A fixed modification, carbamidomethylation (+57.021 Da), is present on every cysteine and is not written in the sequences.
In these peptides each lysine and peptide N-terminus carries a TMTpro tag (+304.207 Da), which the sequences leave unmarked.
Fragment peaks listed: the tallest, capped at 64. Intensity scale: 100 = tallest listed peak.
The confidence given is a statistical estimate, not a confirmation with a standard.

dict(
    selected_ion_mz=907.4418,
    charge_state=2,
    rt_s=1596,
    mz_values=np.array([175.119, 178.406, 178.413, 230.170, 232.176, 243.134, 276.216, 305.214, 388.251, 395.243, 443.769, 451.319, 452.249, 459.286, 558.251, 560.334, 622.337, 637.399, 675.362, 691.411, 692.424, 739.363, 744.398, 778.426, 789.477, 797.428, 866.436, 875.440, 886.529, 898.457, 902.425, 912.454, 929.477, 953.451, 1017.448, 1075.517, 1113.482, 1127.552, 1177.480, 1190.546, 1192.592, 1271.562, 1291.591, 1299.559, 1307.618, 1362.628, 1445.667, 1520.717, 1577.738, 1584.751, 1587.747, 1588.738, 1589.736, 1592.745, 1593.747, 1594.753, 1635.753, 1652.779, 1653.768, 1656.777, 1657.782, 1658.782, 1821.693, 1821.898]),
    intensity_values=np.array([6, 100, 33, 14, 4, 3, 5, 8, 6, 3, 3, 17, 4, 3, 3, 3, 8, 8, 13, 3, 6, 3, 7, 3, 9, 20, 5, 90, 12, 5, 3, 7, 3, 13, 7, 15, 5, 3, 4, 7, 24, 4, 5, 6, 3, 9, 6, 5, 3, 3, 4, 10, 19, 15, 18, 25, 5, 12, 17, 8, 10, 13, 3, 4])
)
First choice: M(ox)ATDYDCWK
Confidence: confident
Elemental formula: C67[13C]14H122N14[15N]4O24S2
Calculated mass: 1812.8672 Da
Precursor mass error: +1.0 ppm
Intensity explained: 35%
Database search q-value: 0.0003
Protein: S-methyl-5'-thioadenosine phosphorylase (MTAP, Q13126)
Protein positions: 217-225
Protein's organism: Homo sapiens
Neutral mass: 1812.869 Da
Order not fixed by the main ion series: none
Peak identities: 305.214: cleaved tag, 451.319: y1, 452.249: b1, 459.286: b2-CH4SO, 560.334: b3-CH4SO, 637.399: y2, 675.362: b4-CH4SO, 739.363: b4, 797.428: y3, 875.440: p-CH4SO++, 902.425: b5, 912.454: y4, 953.451: b6-CH4SO, 1017.448: b6, 1075.517: y5, 1113.482: b7-CH4SO, 1177.480: b7, 1190.546: y6, 1291.591: y7, 1299.559: b8-CH4SO, 1362.628: y8

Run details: The sample originates from Homo sapiens. Recorded for this sample: strain: HCT116; material: cell lysate; extract: soluble fraction after 48-58 °C heat gradient; multiplexed treatments: water control, O-acetyl-ADP-ribose, ADP-ribose, nicotinamide, NAD, AMP (1 mM each). Digestion: trypsin. Instrument: Orbitrap Fusion Lumos, HCD.